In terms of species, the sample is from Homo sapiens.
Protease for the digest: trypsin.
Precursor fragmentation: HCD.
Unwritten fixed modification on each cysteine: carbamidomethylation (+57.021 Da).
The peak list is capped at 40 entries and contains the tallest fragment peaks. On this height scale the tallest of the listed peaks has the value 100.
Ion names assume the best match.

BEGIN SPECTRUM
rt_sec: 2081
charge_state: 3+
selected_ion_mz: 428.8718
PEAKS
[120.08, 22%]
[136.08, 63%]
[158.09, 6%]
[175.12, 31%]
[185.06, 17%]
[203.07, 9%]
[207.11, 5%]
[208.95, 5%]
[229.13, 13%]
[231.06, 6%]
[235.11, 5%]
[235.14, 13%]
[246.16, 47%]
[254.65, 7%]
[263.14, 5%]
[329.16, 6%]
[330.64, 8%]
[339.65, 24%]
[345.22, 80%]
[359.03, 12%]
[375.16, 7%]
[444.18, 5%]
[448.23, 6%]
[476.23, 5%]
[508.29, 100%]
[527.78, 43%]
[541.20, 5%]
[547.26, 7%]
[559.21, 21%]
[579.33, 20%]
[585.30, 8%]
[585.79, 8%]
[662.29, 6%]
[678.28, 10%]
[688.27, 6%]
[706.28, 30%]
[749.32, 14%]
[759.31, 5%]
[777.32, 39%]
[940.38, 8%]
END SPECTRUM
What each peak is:
mz,ion
175.12,y1
246.16,y2
345.22,y3
508.29,y4
254.65,y4++
579.33,y5
527.78,y9++
231.06,b2
444.18,b4
559.21,b5
706.28,b6
777.32,b7
940.38,b8
158.09,y1-NH3
229.13,y2-NH3
541.20,b5-H2O
688.27,b6-H2O
759.31,b7-H2O
203.07,a2
678.28,a6
749.32,a7
207.11,int AY-CO
235.11,int AY
235.14,int YV-CO
263.14,int YV
329.16,int N[Deamidated]GR
476.23,int GRDF
120.08,imm(F)
136.08,imm(Y)
Leading candidate: DN[Deamidated]GRDFAYVAR (prob. 99%)
Modifications: deamidation on N2; Calculated monoisotopic mass: 1283.5895 Da; Backbone bonds with an ion: 8 of 10; Protein match: Amyloid beta precursor protein binding family B member 2 (APBB2, Q92870); Protein positions: 506-516; Observed mass: 1283.594 Da